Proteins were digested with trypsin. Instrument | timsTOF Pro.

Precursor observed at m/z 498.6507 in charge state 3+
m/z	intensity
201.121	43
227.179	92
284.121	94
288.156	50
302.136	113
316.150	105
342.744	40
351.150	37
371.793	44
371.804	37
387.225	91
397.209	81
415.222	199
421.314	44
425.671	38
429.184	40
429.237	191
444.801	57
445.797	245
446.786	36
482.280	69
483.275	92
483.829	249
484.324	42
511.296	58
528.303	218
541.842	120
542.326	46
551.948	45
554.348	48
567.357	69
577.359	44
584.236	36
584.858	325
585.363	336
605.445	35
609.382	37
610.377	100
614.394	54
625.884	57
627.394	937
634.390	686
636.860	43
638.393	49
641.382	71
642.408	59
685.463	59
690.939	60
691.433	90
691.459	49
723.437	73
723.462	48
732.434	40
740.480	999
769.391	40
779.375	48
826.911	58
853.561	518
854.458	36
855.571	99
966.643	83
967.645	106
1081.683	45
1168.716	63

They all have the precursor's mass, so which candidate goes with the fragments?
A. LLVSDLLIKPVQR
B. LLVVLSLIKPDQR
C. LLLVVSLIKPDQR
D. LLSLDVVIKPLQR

LLVSDLLIKPVQR, candidate A. Matched fragment ions of the b and y series: 13 for A, 5 for B, 3 for C and 6 for D.

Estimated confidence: 0.99
Labelled peaks: y6+ 740.480, y5+ 627.394, y11++ 634.390, y7+ 853.561, y10++ 13C 585.363, y10++ 584.858, y8++ 483.829, b5+ 528.303, int. LVSD 415.222, int. SDLL 429.237, int. VSD 302.136, int. SDL 316.150, y5-NH3+ 610.377, b2+ 227.179, y8+ 966.643, b6+ 641.382, y4-NH3+ 482.280, y10+ 1168.716, y12++ 690.939, y11-NH3++ 625.884, y6-NH3+ 723.462, y9+ 1081.683